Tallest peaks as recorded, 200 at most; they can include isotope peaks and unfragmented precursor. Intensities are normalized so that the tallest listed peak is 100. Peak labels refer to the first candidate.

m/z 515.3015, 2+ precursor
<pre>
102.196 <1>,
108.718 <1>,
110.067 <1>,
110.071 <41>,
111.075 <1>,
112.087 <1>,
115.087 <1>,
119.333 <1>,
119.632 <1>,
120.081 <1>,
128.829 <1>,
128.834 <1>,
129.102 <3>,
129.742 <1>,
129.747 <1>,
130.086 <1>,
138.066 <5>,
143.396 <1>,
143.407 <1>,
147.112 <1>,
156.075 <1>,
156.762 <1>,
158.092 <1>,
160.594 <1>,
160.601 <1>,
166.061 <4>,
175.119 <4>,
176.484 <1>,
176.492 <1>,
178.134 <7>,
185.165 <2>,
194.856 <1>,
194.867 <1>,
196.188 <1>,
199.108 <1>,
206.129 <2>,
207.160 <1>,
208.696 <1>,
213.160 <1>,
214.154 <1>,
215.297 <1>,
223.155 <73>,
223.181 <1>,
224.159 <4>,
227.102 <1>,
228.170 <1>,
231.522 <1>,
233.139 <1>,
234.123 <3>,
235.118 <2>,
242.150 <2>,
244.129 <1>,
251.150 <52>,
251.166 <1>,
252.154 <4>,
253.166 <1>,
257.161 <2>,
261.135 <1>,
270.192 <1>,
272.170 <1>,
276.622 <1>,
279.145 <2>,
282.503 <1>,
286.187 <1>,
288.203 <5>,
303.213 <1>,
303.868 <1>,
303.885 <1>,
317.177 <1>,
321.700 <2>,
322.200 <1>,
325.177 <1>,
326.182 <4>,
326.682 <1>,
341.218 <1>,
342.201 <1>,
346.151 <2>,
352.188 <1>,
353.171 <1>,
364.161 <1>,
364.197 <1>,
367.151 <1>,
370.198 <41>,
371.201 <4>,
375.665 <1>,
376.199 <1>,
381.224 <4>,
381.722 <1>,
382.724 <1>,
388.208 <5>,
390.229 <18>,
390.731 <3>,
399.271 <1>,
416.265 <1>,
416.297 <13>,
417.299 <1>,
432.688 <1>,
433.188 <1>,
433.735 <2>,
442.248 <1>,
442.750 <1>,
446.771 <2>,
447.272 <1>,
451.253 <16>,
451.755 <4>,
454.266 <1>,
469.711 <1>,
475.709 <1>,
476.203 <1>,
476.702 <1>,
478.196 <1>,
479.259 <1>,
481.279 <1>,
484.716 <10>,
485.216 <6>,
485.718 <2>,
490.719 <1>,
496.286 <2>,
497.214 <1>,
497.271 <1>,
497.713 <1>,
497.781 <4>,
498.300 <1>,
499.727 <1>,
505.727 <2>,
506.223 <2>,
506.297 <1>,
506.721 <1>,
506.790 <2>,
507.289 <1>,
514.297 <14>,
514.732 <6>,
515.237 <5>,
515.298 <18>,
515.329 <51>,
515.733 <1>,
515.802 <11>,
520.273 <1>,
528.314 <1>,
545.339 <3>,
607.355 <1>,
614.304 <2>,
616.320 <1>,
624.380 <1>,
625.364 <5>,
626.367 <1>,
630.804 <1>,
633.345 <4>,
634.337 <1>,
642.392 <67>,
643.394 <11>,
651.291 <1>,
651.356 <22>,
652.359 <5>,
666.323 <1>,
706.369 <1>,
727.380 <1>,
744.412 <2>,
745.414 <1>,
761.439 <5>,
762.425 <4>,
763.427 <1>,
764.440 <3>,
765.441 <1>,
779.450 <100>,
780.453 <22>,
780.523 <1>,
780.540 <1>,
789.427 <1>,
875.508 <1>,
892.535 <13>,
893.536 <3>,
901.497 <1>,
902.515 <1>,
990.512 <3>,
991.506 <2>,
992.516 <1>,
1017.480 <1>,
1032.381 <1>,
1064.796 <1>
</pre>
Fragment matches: imm. H (110.071), imm. H isotope (111.075), imm. R-NH3 (112.087), y1-H2O+ (129.102), y1-NH3+ (130.086), y1+ (147.112), int PE-CO (199.108), a2+ (223.155), a2+ isotope (224.159), int PE (227.102), b2-H2O+ (233.139), int HP (235.118), b2+ (251.150), b2+ isotope (252.154), int LR (270.192), y2-NH3+ (286.187), y2+ (303.213), y5++ (321.700), y5++ isotope (322.200), int HPE-H2O (346.151), int HPE (364.161), b6++ (364.197), b3-H2O+ (370.198), b3-H2O+ isotope (371.201), y6-H2O++ (381.224), y6-H2O++ isotope (381.722), b3+ (388.208), y6++ (390.229), y6++ isotope (390.731), y3-NH3+ (399.271), y3+ (416.297), y3+ isotope (417.299), b7-NH3++ (433.735), b7++ (442.248), b7++ isotope (442.750), y7++ (446.771), y7++ isotope (447.272), int PELR (496.286), precursor-H2O++ (506.297), precursor-NH3++ (506.790), precursor-NH3++ isotope (507.289), precursor++ (515.298), precursor++ isotope (515.802), y4-NH3+ (528.314), y4+ (545.339), b5+ (614.304), y5-H2O+ (624.380), y5-NH3+ (625.364), y5-NH3+ isotope (626.367), y5+ (642.392), y5+ isotope (643.394), b6+ (727.380), y6-H2O+ (761.439), y6-NH3+ (762.425), y6-NH3+ isotope (763.427), y6+ (779.450), y6+ isotope (780.453), y7-NH3+ (875.508), y7+ (892.535), y7+ isotope (893.536)
Leading candidate: HIHPELRK
Confidence: 0.99
Competing matches: none found
Modified residues: none
Molecular formula: C46H76N16O11
Calculated mass: 1028.5879 Da
Mass error: +0.5 ppm
Share of listed intensity explained: 69%
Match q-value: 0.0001
Order taken from the database: none

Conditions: The specimen is from Homo sapiens. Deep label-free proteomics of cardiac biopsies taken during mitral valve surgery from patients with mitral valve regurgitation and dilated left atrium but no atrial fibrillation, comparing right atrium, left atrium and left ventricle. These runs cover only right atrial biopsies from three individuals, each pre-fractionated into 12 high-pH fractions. Sample details: material: right atrium biopsy; clinical group: mitral valve regurgitation; fraction: 4. Enzyme: trypsin. Instrument: Q Exactive (fragmentation by HCD).